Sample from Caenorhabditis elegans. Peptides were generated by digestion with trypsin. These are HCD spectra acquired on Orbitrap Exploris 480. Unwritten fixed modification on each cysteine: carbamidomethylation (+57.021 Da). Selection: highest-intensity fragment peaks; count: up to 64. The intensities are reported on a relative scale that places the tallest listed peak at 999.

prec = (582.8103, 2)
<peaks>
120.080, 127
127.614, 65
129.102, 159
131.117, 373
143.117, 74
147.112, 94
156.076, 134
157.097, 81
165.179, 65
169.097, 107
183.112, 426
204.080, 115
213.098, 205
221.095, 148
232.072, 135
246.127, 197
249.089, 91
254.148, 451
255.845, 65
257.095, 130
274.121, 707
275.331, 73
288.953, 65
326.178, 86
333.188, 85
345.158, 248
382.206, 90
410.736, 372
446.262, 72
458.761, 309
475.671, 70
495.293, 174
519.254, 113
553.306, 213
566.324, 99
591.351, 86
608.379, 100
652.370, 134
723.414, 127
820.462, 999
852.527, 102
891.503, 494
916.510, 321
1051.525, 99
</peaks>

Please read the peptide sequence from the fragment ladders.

From precursor m/z 582.8103 and charge 2+, the neutral mass comes to 1163.606 Da.

y ladder as read from the C-terminus, with water plus a proton (19.018) as the base:
y1 156.076: +137.058 = H
y2 213.098: +57.022 = G
y3 326.178: +113.080 = L/I
y5 553.306: +227.128 = possibly A + R, or L/I + N, or Q + V (order not shown)
y6 652.370: +99.064 = V
y7 723.414: +71.044 = A
y8 820.462: +97.048 = P
y9 891.503: +71.041 = A
y10 1051.525: +160.022 = C(+57.02)
Gap between the last y ion and the whole peptide (MH+): 113.09 = L/I

b ladder, starting at 1.007 for a proton, read from the N-terminus:
b2 274.121: +273.114 = possibly C(+57.02) + L/I, or S + W (order not shown)
b3 345.158: +71.037 = A

These steps get as far as LCAPAV[227.128 Da]LGH, leaving the gaps open. L is written for L/I.

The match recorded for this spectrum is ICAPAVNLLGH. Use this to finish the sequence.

NL accounts for the 227.128 gap (calc. 227.127).
The peptide's calculated mass is 1163.612 Da.

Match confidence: 90%
Marked peaks:
- y1, 156.08
- int AP, 169.10
- int CA-CO, 204.08
- y2, 213.10
- int CA, 232.07
- a2, 246.13
- b2, 274.12
- y3, 326.18
- b3, 345.16
- int PAVN, 382.21
- y8++, 410.74
- int PAVNL, 495.29
- y5, 553.31
- y6, 652.37
- y7, 723.41
- y8, 820.46
- y9, 891.50
- y10, 1051.53